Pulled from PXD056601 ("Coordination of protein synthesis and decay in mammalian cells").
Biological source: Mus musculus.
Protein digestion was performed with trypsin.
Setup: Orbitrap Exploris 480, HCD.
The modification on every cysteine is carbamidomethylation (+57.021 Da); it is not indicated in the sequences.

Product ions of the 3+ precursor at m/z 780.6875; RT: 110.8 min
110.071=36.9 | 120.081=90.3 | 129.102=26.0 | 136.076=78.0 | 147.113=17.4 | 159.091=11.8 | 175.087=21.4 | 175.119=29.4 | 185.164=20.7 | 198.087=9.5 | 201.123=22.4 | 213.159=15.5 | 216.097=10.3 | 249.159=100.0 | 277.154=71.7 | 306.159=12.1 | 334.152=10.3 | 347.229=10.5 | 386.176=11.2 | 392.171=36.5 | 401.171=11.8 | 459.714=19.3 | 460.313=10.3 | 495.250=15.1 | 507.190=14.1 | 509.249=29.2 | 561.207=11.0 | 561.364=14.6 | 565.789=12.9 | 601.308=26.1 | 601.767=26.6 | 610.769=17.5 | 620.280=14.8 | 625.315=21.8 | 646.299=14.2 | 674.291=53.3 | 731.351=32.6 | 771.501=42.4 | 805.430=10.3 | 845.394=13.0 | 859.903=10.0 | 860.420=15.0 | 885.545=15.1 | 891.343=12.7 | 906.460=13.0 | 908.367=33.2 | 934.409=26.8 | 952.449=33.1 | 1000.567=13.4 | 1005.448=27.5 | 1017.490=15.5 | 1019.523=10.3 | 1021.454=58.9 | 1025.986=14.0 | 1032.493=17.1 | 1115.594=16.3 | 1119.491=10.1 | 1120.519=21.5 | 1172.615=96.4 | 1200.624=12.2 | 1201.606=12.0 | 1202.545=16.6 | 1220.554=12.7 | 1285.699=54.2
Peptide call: REDCLPYANTVLQCLDGCR
Confidence in the match: very high
Modifications: only the fixed ones; Theoretical neutral mass: 2339.0457 Da; Precursor error: -2.1 ppm; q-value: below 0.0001; Order taken from the database: R1-D3, Q13-C14, G17-C18
Peak annotations:
110.071=36.9 = unknown | 120.081=90.3 = unknown | 129.102=26.0 = unknown | 136.076=78.0 = immonium Y | 147.113=17.4 = unknown | 159.091=11.8 = unknown | 175.087=21.4 = unknown | 175.119=29.4 = y_1+ | 185.164=20.7 = unknown | 198.087=9.5 = unknown | 201.123=22.4 = unknown | 213.159=15.5 = unknown | 216.097=10.3 = unknown | 249.159=100.0 = unknown | 277.154=71.7 = unknown | 306.159=12.1 = unknown | 334.152=10.3 = unknown | 347.229=10.5 = unknown | 386.176=11.2 = b_6++ | 392.171=36.5 = y_3+ | 401.171=11.8 = b_3+ | 459.714=19.3 = unknown | 460.313=10.3 = unknown | 495.250=15.1 = unknown | 507.190=14.1 = y_4+ | 509.249=29.2 = unknown | 561.207=11.0 = b_4+ | 561.364=14.6 = unknown | 565.789=12.9 = unknown | 601.308=26.1 = unknown | 601.767=26.6 = b_10-H2O++ | 610.769=17.5 = b_10++ | 620.280=14.8 = y_5+ | 625.315=21.8 = unknown | 646.299=14.2 = a_5+ | 674.291=53.3 = b_5+ | 731.351=32.6 = unknown | 771.501=42.4 = unknown | 805.430=10.3 = unknown | 845.394=13.0 = unknown | 859.903=10.0 = unknown | 860.420=15.0 = unknown | 885.545=15.1 = unknown | 891.343=12.7 = y_7-NH3+ | 906.460=13.0 = unknown | 908.367=33.2 = y_7+ | 934.409=26.8 = b_7+ | 952.449=33.1 = unknown | 1000.567=13.4 = unknown | 1005.448=27.5 = b_8+ | 1017.490=15.5 = unknown | 1019.523=10.3 = unknown | 1021.454=58.9 = y_8+ | 1025.986=14.0 = unknown | 1032.493=17.1 = unknown | 1115.594=16.3 = unknown | 1119.491=10.1 = b_9+ | 1120.519=21.5 = y_9+ | 1172.615=96.4 = unknown | 1200.624=12.2 = unknown | 1201.606=12.0 = unknown | 1202.545=16.6 = unknown | 1220.554=12.7 = unknown | 1285.699=54.2 = unknown
Another precursor seems to contribute: IYIGDDNPLTLTVK/2 at m/z 781.43, with y_1+ 147.113, b_2+ 277.154, y_3+ 347.229, y_4+ 460.313, y_7+ 771.501, y_8+ 885.545, y_9+ 1000.567, y_10+ 1115.594, y_11+ 1172.615, y_12+ 1285.699